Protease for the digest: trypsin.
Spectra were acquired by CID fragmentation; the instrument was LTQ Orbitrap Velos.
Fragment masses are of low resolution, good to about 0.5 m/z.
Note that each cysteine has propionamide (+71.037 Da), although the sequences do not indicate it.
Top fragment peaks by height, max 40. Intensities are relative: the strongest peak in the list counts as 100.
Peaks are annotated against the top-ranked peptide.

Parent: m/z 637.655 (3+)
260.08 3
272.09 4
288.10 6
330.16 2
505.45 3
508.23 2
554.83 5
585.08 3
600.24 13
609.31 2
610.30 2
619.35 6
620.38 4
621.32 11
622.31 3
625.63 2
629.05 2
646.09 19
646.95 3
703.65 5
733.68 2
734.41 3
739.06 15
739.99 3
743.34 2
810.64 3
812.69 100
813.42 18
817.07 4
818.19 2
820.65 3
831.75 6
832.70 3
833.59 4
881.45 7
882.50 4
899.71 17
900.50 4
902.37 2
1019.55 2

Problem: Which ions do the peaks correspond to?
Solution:
812.69: y14++
646.09: y11++
899.71: y15++
739.06: y13++
600.24: y15+++
621.32: b5+
881.45: y7+
288.10: b2+
619.35: y5+
703.65: y12++
272.09: y2+
882.50: y7+ isotope
622.31: b5+ isotope
734.41: y6+
820.65: b14++
505.45: y8++
260.08: a2+
902.37: b8+

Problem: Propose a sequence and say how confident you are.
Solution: ICFADPALKFDFAEPR 0.99

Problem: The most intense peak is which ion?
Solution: The identity of the m/z 812.69 peak is y14++: the last 14 residues (FADPALKFDFAEPR), charge 2+.

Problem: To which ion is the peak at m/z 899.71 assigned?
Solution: m/z: 899.71 | Ion: y15++ | Description: the last 15 residues (CFADPALKFDFAEPR), charge 2+

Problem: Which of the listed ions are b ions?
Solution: b2, b5, b8 and b14.